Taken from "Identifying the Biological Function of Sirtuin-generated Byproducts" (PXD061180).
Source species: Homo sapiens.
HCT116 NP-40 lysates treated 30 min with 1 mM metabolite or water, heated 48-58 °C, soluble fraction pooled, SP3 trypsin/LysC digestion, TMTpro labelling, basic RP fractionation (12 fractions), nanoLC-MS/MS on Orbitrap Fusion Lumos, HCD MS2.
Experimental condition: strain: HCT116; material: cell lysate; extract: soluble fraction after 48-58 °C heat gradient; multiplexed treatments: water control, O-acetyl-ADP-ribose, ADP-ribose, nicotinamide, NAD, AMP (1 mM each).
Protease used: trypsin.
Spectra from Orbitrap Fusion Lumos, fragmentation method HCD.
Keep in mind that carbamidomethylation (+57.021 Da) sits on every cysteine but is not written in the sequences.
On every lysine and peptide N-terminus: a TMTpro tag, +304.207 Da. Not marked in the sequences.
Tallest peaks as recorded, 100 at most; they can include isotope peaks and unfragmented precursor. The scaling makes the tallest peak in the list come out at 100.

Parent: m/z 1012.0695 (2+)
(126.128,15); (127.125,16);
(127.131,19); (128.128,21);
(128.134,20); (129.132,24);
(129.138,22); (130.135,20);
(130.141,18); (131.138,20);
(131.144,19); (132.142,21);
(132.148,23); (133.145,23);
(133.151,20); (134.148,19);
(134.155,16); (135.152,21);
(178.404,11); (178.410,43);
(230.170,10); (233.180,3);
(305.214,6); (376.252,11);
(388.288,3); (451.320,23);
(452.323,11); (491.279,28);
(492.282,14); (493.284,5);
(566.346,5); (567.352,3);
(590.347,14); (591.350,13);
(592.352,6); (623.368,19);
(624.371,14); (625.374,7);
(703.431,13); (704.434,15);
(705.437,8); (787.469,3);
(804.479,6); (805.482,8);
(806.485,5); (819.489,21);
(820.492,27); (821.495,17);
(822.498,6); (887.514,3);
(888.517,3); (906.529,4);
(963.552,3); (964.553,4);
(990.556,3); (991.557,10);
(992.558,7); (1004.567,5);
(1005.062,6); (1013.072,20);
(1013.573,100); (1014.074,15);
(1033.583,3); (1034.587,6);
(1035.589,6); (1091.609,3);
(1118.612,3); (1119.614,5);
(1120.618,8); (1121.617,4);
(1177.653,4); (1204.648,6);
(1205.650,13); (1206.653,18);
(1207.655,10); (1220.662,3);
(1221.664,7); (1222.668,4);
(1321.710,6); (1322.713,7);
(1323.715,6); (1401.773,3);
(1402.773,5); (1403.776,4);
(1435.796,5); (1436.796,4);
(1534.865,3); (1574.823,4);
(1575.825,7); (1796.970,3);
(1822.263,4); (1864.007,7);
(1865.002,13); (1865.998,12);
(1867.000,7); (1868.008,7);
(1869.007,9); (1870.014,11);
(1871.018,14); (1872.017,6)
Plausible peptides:
1. ADVLTTGAGNPVGDK	99%
Molecular formula: C75[13C]14H149N19[15N]4O29
Mass error: +0.1 ppm
Cleavages seen: 11 of 14
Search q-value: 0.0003
Precursor neutral mass: 2022.124 Da
Peaks accounted for: [(491.279, "b(2)"), (129.132, "reporter"), (451.320, "y(1)"), (133.145, "reporter"), (132.148, "reporter"), (129.138, "reporter"), (819.489, "y(5)"), (132.142, "reporter"), (135.152, "reporter"), (128.128, "reporter"), (133.151, "reporter"), (131.138, "reporter"), (128.134, "reporter"), (130.135, "reporter"), (131.144, "reporter"), (127.131, "reporter"), (134.148, "reporter"), (623.368, "y(3)"), (130.141, "reporter"), (134.155, "reporter"), (127.125, "reporter"), (126.128, "reporter"), (624.371, "y(3) 13C"), (590.347, "b(3)"), (492.282, "b(2) 13C"), (703.431, "b(4)"), (452.323, "y(1) 13C"), (376.252, "b(1)"), (625.374, "y(3) 13C2"), (305.214, "intact tag"), (1204.648, "b(10)"), (804.479, "b(5)"), (566.346, "y(2)"), (493.284, "b(2) 13C2"), (990.556, "y(7)"), (887.514, "b(6)-18"), (1033.583, "b(8)"), (567.352, "y(2) 13C"), (888.517, "b(6)-18 13C"), (1118.612, "y(9)")]